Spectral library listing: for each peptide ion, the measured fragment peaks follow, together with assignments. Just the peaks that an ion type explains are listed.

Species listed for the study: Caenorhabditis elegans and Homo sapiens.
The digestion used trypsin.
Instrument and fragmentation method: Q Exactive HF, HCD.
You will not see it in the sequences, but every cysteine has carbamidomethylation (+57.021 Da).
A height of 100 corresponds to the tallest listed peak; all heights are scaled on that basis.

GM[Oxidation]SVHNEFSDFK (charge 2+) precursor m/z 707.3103
101.108	4 <imm. K>
110.072	30 <imm. H>
120.081	54 <imm. F>
129.102	49 <y1-H2O>
130.086	31 <y1-NH3>
141.066	7 <b2-CH4SO>
147.113	64 <y1>
205.064	24 <b2>
228.098	13 <b3-CH4SO>
244.093	7 <internal-NE>
252.110	10 <internal-HN>
274.086	18 <b3-H2O>
276.171	11 <y2-H2O>
292.096	19 <b3>
294.181	100 <y2>
373.154	8 <b4-H2O>
381.152	6 <internal-HNE>
391.161	6 <b4>
409.208	8 <y3>
464.226	10 <b5-CH4SO>
496.240	10 <y4>
500.227	11 <a5>
512.231	24 <y8 2+>
528.226	11 <b5>
561.762	5 <y9 2+>
578.267	4 <b6-CH4SO>
605.280	7 <y10 2+>
642.263	4 <b6>
643.314	12 <y5>
675.311	25 <precursor-CH4SO 2+>
771.304	7 <b7>
772.354	9 <y6>
854.379	4 <b8-CH4SO>
886.395	29 <y7>
1005.434	6 <y8-H2O>
1023.455	32 <y8>
1056.442	19 <b10-CH4SO>
1120.438	14 <b10>
1122.527	4 <y9>
1209.552	8 <y10>
Conf.: 0.99

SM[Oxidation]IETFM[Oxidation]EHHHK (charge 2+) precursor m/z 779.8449
110.072	61 <imm. H>
129.103	77 <y1-H2O>
130.086	22 <y1-NH3>
147.113	92 <y1>
235.075	100 <b2>
266.161	21 <y2-H2O>
284.169	25 <y2>
348.159	27 <b3>
421.232	18 <y3>
558.290	18 <y4>
747.849	23 <precursor-CH4SO 2+>
1082.483	18 <y8>
1211.538	18 <y9>
Conf.: 0.99